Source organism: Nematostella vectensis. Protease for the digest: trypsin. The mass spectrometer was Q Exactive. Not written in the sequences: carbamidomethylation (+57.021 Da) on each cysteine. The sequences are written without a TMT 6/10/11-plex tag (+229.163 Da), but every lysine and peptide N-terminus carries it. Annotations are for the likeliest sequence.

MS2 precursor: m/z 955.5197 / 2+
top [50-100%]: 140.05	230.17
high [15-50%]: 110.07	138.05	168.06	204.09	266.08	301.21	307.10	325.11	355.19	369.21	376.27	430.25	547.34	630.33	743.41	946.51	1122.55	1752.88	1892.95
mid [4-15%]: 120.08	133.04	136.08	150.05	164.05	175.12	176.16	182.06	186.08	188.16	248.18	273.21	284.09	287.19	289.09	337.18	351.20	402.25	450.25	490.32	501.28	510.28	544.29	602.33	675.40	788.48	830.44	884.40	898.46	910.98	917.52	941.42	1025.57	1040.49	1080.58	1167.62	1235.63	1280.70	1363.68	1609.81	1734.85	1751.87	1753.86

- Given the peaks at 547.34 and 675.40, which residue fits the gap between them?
  The step is 128.06; glutamine (Q) has residue mass 128.06 and matches it.

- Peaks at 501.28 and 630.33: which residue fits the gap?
  The interval measures 129.05 and matches glutamate (E), residue mass 129.04.

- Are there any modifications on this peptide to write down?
  No modification to report.

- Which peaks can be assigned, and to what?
  376.27 = y1; 490.32 = y2; 547.34 = y3; 675.40 = y4; 788.48 = y5; 917.52 = y6; 1080.58 = y7; 1167.62 = y8; 1280.70 = y9; 1609.81 = y12; 301.21 = b1; 430.25 = b2; 501.28 = b3; 630.33 = b4; 743.41 = b5; 830.44 = b6; 1122.55 = b8; 1235.63 = b9; 1363.68 = b10; 273.21 = a1; 602.33 = a4; 946.51 = prec-H2O^2; 136.08 = imm Y; 230.17 = tag ion

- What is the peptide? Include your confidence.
  AEAELSYELQGNK
Reliability: 99%
Lower-ranked matches: n/a

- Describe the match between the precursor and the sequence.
  Referenced to the computed m/z of 955.5172, the error is +2.6 ppm.

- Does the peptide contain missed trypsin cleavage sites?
  Zero missed sites.